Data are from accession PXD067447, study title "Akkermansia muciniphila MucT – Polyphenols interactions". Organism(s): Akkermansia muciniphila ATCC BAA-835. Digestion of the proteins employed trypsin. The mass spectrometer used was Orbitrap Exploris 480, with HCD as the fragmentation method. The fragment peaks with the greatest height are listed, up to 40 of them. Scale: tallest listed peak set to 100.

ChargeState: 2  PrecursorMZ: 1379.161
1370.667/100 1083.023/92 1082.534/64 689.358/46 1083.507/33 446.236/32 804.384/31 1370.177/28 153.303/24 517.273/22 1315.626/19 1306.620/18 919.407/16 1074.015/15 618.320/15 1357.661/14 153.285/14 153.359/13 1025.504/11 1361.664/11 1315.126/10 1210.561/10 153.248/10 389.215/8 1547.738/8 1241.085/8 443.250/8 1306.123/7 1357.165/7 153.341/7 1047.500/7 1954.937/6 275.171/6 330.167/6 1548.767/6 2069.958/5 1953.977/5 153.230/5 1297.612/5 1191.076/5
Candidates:
- LYTTDNPNVLRMEYKDDATAGNGAK | 0.99
Molecular formula: C117H185N33O42S
Calculated mass: 2756.3076 Da
Share of listed intensity explained: 39%
Bonds covered: 13 of 24
Protein: Phosphoribosylaminoimidazole-succinocarboxamide synthase (purC, B2UP00)
Position in protein: 12-36
Species: Akkermansia muciniphila
Order not shown by the fragments: L1-Y2, T3-D5, P7-N8, V9-E13, K15-D16, G23-K25
Explained peaks: y3 = 275.17 | y4 = 389.22 | y5 = 446.24 | y6 = 517.27 | y7 = 618.32 | y8 = 689.36 | y9 = 804.38 | b8 = 919.41 | y19++ = 1025.50 | y11 = 1047.50 | y20-NH3++ = 1074.02 | y20++ = 1082.53 | y12 = 1210.56 | y23++ = 1241.09 | b13 = 1547.74